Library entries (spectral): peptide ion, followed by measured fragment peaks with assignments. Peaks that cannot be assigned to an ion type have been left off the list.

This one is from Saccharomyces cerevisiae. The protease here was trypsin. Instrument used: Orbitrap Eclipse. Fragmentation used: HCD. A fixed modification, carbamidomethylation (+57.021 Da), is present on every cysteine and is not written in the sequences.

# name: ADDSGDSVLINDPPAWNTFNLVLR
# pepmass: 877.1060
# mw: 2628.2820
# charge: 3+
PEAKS
159.092:21 imm. W
175.119:21 y1+
266.150:11 internal PPA
288.204:12 y2+
387.272:8 y3+
561.181:9 b6+
614.400:14 y5+
630.202:9 b7-H2O+
665.869:10 y11++
705.391:8 y12-H2O++
705.886:22 y12-NH3++
714.395:100 y12++
729.271:18 b8-H2O+
747.281:17 b8+
761.468:24 y6+
842.355:13 b9-H2O+
860.366:16 b9+
862.516:30 y7+
976.560:61 y8+
1162.640:43 y9+
1233.680:18 y10+
1313.713:8 y11-NH3+
1330.732:45 y11+
1427.788:27 y12+
P(correct): 0.99

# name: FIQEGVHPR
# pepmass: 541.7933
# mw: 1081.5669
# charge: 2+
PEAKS
110.071:12 imm. H
120.081:35 imm. F
175.119:21 y1+
214.156:11 internal IQ-CO
230.115:4 internal QE-CO
233.166:75 a2+
242.151:17 internal IQ
258.109:8 internal QE
261.160:11 b2+
272.173:31 y2+
389.219:6 b3+
402.710:27 y7-H2O++
403.205:25 y7-NH3++
409.232:19 y3+
411.715:7 y7++
468.259:6 y8++
508.299:7 y4+
565.322:43 y5+
694.363:55 y6+
804.411:8 y7-H2O+
805.399:19 y7-NH3+
822.423:100 y7+
935.510:5 y8+
P(correct): 0.99

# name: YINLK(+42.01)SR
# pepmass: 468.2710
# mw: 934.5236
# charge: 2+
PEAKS
126.092:30 imm. K(ac)-NH3
136.076:62 imm. Y
143.118:4 imm. K(ac)
158.093:3 y1-NH3+
175.120:16 y1+
249.160:51 a2+
262.152:6 y2+
277.156:8 b2+
391.199:4 b3+
398.241:3 internal NLK(+42.01)
415.232:3 y3-NH3+
432.258:13 y3+
545.342:16 y4+
642.359:8 y5-NH3+
659.385:100 y5+
772.469:15 y6+
P(correct): 0.99

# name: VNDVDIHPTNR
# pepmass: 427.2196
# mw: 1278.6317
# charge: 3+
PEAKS
175.120:17 y1+
197.093:5 b2-NH3+
214.120:3 b2+
244.135:3 y4++
272.136:3 y2-NH3+
289.163:3 y2+
312.120:6 b3-NH3+
312.665:16 y5++
329.147:7 b3+
330.131:10 internal DVD
366.181:4 internal DIH
369.207:3 y6++
390.211:5 y3+
444.174:10 internal NDVD
469.252:6 y4-H2O+
470.237:9 y4-NH3+
476.255:4 y8++
487.263:100 y4+
624.322:37 y5+
737.405:12 y6+
852.433:22 y7+
951.501:3 y8+
P(correct): 0.99